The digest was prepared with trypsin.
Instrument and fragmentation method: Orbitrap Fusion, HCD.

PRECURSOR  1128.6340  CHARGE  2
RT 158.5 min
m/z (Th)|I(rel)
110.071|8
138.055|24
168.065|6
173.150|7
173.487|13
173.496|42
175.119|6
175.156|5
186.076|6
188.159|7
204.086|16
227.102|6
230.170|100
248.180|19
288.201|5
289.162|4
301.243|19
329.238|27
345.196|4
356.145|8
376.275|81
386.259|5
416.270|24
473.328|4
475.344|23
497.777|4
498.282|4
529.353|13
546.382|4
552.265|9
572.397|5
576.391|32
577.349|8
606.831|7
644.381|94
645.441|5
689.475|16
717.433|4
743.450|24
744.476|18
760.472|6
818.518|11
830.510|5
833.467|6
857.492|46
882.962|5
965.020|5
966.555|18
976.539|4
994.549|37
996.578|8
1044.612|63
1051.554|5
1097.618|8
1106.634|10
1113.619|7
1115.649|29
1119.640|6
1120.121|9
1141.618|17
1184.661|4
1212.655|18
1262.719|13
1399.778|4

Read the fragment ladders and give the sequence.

From precursor m/z 1128.6340 and charge 2+, the neutral mass comes to 2255.253 Da.

y ions: C-terminus first, starting mass water plus a proton (19.018):
y1 376.275: +357.257 = K(+229.16)
y2 475.344: +99.069 = V
y3 576.391: +101.047 = T
y4 689.475: +113.084 = L/I
y5 818.518: +129.043 = E
y7 1044.612: +226.094 = a gap, perhaps E + P
y8 1115.649: +71.037 = A
y9 1262.719: +147.070 = F
y10 1399.778: +137.059 = H
From the final y ion to the whole peptide (MH+): 856.48 = a stretch of undetermined residues

For the b series, read from the N-terminus and start from a proton (1.007):
b1 329.238: +328.231 = V with the terminal +229.16
b2 416.270: +87.032 = S
b3 529.353: +113.083 = L/I
b4 644.381: +115.028 = D
b5 743.450: +99.069 = V
b6 857.492: +114.042 = N
b7 994.549: +137.057 = H
b8 1141.618: +147.069 = F
b9 1212.655: +71.037 = A

Partial sequence: [TMT6plex]-VSLDVNHFA[226.094]ELTVK[TMT6plex]. L is written for L/I.

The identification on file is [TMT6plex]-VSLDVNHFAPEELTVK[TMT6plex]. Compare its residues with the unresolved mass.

PE accounts for the 226.094 gap (calc. 226.095).
Whole peptide: calculated 2255.257 Da, measured 2255.253.

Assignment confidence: 0.99
Peak labels: 230.170 -> tag ion, 644.381 -> b4, 376.275 -> y1, 1044.612 -> y7, 857.492 -> b6, 994.549 -> b7, 576.391 -> y3, 1115.649 -> y8, 329.238 -> b1, 416.270 -> b2, 743.450 -> b5, 475.344 -> y2, 301.243 -> a1, 966.555 -> a7, 1212.655 -> b9, 1141.618 -> b8, 689.475 -> y4, 529.353 -> b3, 1262.719 -> y9, 818.518 -> y5, 1120.121 -> prec-NH3^2+, 110.071 -> imm H, 356.145 -> internal PEE, 1113.619 -> a8, 606.831 -> b9^2+, 227.102 -> internal PE, 976.539 -> b7-H2O, 1399.778 -> y10, 1184.661 -> a9